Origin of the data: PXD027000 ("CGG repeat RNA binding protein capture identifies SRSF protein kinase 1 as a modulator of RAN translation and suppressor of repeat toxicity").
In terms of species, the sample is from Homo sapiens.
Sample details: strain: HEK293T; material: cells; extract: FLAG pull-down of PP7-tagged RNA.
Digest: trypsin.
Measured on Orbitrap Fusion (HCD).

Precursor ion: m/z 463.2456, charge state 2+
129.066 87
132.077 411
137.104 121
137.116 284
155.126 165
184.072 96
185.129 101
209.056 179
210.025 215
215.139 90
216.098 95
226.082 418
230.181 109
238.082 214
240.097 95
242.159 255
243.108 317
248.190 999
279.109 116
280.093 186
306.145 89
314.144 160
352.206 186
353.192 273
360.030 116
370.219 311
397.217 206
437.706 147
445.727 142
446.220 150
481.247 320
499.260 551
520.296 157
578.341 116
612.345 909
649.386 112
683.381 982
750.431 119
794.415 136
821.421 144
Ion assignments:
ion	m/z
y1 +K[+8.0142]	155.126
y2 +S	242.159
y3 +Q	370.219
y4 +E	499.260
y5 +L	612.345
y6 +A	683.381
b2 +NQ	243.108
b3 +A	314.144
y1-H2O	137.116
y3-H2O	352.206
y3-NH3	353.192
y4-H2O	481.247
y7-NH3	794.415
y7-H2O(2+)	397.217
b2-NH3	226.082
internal AL	185.129
internal QS	216.098
Ranked matches:
1. NQALEQSK[+8.0142] [0.99]
Modifications: a heavy SILAC label on K8 | Formula: C31[13C]6H64N10[15N]2O15 | Backbone bonds with an ion: 6 of 7 | Protein: CWF19-like protein 2 (CWF19L2, Q2TBE0) | Protein positions: 185-192 | Order taken from the database: N1-Q2